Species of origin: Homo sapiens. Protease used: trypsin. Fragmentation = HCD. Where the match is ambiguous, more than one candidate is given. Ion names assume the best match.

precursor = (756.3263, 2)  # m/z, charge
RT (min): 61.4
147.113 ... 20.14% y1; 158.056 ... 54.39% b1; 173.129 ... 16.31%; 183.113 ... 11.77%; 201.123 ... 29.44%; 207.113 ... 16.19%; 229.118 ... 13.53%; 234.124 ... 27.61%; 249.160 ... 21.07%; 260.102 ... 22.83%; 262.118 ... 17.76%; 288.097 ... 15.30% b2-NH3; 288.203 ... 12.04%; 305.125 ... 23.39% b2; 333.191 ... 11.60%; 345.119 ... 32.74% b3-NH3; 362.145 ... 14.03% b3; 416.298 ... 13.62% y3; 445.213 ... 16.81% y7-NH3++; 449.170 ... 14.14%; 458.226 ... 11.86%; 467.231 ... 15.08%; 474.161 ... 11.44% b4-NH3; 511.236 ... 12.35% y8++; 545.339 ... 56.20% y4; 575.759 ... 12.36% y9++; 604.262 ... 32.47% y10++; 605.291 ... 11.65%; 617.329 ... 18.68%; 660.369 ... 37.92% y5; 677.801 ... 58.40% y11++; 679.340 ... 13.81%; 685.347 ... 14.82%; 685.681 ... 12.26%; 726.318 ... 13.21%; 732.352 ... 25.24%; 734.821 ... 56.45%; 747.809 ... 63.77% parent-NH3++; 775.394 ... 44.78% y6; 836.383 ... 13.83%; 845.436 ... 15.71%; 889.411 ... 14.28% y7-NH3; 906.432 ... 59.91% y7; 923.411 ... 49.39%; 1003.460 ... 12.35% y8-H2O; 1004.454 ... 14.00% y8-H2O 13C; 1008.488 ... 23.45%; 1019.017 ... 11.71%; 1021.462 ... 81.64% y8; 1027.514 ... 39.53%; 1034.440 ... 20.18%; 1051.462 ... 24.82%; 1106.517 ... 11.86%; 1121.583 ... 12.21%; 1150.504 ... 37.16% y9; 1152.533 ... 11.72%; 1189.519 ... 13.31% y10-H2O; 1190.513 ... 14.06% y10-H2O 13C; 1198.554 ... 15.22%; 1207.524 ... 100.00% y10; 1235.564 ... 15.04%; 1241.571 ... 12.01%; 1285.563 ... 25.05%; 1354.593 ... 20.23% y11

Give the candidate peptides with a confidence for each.
(carb)-NFGEDMDDERLK (99%)

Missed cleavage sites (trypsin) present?
1 left uncut: after R10.

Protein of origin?
Polyadenylate-binding protein 1 (PABPC1, P11940), residues 197 to 208; number of other genes with the same peptide: 1.